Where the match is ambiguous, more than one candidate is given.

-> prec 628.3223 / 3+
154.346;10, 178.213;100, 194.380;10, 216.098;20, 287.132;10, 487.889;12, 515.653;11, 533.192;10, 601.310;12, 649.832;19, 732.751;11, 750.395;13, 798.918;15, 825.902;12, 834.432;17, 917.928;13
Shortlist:
1. SQAALNPHNTVFDAK(+114.04)R [90%]
Calculated mass: 1881.9446 Da
Mass error: +0.3 ppm
Intensity explained: 36%
Cleavages seen: 5 of 15
Measured neutral mass: 1881.945 Da
Order taken from the database: S1-Q2, A4-N6, H8-V11, F12-R16
Interpreted peaks:
154.346;10 "?", 178.213;100 "?", 194.380;10 "?", 216.098;20 "b2", 287.132;10 "b3", 487.889;12 "?", 515.653;11 "?", 533.192;10 "?", 601.310;12 "y9²⁺", 649.832;19 "y10²⁺", 732.751;11 "?", 750.395;13 "y5", 798.918;15 "y13²⁺", 825.902;12 "?", 834.432;17 "y14²⁺", 917.928;13 "?"

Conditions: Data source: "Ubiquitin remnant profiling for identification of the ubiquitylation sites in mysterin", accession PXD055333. Organism: Homo sapiens. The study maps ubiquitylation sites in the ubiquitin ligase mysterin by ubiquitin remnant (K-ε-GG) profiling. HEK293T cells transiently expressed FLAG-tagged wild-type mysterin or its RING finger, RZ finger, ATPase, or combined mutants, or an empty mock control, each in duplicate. Recorded for this sample: strain: HEK293T; material: cells; genotype: mysterin RING finger mutant (H4014N) overexpression; extract: K-ε-GG ubiquitin remnant peptide enrichment. Cleaved with trypsin. MS2 spectra: HCD, acquired on Orbitrap Fusion Lumos.